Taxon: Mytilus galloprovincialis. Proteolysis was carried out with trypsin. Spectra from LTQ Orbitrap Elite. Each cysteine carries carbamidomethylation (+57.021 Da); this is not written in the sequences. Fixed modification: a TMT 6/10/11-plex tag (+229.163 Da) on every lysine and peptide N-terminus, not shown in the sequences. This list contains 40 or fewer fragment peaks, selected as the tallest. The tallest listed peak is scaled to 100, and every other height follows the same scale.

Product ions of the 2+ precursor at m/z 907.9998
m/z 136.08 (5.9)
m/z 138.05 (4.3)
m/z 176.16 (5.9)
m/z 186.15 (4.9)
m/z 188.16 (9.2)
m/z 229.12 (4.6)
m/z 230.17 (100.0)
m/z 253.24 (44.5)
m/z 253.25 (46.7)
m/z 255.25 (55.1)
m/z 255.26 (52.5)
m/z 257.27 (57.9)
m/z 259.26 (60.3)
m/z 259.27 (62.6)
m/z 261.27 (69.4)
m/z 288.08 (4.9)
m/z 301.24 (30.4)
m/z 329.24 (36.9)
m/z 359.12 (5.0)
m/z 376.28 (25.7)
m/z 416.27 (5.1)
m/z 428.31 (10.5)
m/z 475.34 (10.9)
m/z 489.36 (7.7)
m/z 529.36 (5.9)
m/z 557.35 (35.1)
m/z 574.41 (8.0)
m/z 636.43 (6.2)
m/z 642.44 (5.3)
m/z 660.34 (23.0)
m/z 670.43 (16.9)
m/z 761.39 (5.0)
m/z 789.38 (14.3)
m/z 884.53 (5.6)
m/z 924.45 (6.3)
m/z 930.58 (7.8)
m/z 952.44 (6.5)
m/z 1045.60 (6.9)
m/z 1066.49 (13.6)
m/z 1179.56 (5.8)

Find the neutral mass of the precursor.
Neutral mass: 1813.985 Da; formula: (m/z − 1.00728) × 2.

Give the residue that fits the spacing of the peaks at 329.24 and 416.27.
Gap 87.03: serine (S), residue mass 87.03.

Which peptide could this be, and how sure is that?
1. VSEDEYNLFLK, probability 99%

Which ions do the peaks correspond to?
230.17 whole tag
329.24 b1
301.24 a1
376.28 y1
660.34 b4
789.38 b5
1066.49 b7
489.36 y2
952.44 b6
924.45 a6
636.43 y3
136.08 immonium Y
416.27 b2
761.39 a5

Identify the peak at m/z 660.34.
The peak at m/z 660.34 is b4: the first 4 residues (VSED), charge 1+.